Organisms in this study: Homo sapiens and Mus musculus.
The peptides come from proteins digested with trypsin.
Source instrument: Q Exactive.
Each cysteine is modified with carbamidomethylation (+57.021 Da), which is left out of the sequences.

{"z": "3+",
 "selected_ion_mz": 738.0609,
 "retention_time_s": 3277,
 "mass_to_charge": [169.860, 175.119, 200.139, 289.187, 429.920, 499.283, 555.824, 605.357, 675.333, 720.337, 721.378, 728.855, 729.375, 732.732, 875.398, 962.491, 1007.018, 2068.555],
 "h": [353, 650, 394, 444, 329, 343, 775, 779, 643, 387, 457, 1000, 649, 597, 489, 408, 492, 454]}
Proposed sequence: AKQEQRQKIVQAEGEAEAAK, probability 0.90
Modified residues: none
Molecular formula: C92H158N30O33
Monoisotopic mass: 2211.1608 Da
Bonds covered: 7 of 19
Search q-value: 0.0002
From protein: Prohibitin-2 (PHB2, Q99623)
Position in protein: 217-236
Peaks accounted for: y3 (289.187) | y7 (675.333) | y9 (875.398) | y18²⁺ (1007.018) | b2 (200.139) | b8²⁺ (499.283) | b9²⁺ (555.824) | b10²⁺ (605.357) | b17²⁺ (962.491)